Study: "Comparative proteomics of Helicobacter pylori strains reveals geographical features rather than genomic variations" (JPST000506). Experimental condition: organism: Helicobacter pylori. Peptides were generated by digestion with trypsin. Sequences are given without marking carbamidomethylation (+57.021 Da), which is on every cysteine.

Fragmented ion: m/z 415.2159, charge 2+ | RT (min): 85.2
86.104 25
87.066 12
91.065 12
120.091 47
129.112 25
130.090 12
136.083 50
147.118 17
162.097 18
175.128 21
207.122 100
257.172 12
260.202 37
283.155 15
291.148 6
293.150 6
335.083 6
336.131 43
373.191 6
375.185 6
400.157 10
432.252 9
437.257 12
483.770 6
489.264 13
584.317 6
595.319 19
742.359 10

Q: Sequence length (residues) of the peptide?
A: 7 residues long.

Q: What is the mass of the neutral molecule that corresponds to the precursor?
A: The neutral mass is 828.417 Da, from (m/z − 1.00728) × 2.

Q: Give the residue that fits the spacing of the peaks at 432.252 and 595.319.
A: That is a gap of 163.067, so it matches tyrosine (Y) (residue mass 163.063).

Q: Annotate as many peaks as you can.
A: y2 = 260.202, y4 = 432.252, y5 = 595.319, y1-NH3 = 130.090

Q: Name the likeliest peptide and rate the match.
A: SFYGDLK
Confidence: very high, 99%

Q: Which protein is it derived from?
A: ABC transporter ATP-binding protein (EGW01_04955, A0A2A6T1R5, Helicobacter pylori), residues 50 to 56; it is shared, with other genes numbering 25.